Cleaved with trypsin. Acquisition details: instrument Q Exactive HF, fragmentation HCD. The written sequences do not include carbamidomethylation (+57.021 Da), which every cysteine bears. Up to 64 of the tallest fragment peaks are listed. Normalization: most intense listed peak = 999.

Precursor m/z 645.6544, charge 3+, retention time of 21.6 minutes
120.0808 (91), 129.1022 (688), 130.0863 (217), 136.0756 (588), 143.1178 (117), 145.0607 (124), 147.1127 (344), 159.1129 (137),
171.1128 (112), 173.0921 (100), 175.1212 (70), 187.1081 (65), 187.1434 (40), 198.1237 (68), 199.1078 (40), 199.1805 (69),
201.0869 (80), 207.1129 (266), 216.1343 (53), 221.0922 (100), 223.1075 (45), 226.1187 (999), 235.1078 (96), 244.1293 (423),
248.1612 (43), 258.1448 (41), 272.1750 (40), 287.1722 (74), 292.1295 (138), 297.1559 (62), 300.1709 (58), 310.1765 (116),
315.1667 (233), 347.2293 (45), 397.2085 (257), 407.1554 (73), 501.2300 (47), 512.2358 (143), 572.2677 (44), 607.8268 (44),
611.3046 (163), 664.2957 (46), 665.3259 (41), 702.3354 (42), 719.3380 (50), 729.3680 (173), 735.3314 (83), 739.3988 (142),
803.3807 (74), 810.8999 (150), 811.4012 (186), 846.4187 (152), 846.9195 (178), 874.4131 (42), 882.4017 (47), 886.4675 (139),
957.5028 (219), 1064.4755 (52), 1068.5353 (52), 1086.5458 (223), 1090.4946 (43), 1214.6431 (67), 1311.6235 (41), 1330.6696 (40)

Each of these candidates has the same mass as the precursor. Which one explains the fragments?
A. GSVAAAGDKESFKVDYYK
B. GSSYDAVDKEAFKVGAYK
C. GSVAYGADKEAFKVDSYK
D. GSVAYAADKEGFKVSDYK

GSVAYGADKEAFKVDSYK, listed as C.

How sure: very strong, 99%
Peak assignments: b3-H2O at 226.1187 | y1-H2O at 129.1022 | Imm-Y at 136.0756 | b3 at 244.1293 | y1 at 147.1127 | internal AY-CO at 207.1129 | y3 at 397.2085 | b4 at 315.1667 | y9 at 1086.5458 | y8 at 957.5028 | y1-NH3 at 130.0863 | y14(2+) M+1 at 811.4012 | y15(2+) M+1 at 846.9195 | y13(2+) at 729.3680 | y5 at 611.3046 | y15(2+) at 846.4187 | y14(2+) at 810.8999 | y4 at 512.2358 | y6 at 739.3988 | y7 at 886.4675 | internal AYG at 292.1295 | internal SV-CO at 159.1129 | b2 at 145.0607 | internal VA-CO at 143.1178 | y2 at 310.1765 | internal VA at 171.1128 | internal EA-CO at 173.0921 | internal YG at 221.0922 | internal AY at 235.1078 | Imm-F at 120.0808 | internal EA at 201.0869 | a4 at 287.1722 | internal YGAD at 407.1554 | y10 at 1214.6431 | internal SV at 187.1081 | b4-H2O at 297.1559 | a3 at 216.1343 | y9-H2O at 1068.5353 | y10(2+) at 607.8268 | internal KE at 258.1448 | y3(2+) at 199.1078